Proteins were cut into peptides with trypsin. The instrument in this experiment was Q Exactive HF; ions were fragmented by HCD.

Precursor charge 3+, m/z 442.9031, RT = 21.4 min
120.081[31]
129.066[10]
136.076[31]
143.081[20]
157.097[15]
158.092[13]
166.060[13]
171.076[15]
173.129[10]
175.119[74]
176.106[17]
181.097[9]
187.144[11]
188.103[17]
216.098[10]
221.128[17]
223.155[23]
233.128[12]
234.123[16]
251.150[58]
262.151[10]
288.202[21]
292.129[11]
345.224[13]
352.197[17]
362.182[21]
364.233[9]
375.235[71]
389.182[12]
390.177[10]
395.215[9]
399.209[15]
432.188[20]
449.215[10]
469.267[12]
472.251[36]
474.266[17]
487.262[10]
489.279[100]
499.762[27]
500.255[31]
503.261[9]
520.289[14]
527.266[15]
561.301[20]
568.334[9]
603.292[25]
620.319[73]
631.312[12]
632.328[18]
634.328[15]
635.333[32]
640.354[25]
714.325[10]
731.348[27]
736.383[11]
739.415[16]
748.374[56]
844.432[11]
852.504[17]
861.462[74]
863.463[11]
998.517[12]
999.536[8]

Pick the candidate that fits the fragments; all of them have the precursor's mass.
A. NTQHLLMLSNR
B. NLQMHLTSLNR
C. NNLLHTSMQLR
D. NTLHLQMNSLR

Chosen: D (NTLHLQMNSLR). Matched ions (b and y): 4 for A, 2 for B, 3 for C and 10 for D.

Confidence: high
Ions assigned: y1 (175.119); y2 (288.202); y3 (375.235); y4 (489.279); y5 (620.319); y6 (748.374); y7 (861.462); y8 (998.517); y8^2+ (499.762); b2 (216.098); y1-NH3 (158.092); y4-NH3 (472.251); y5-NH3 (603.292); y6-NH3 (731.348); y7-NH3 (844.432); b4-NH3 (449.215); a2 (188.103); int(LH-CO) (223.155); int(LH) (251.150); int(TLH) (352.197); int(LHL) (364.233)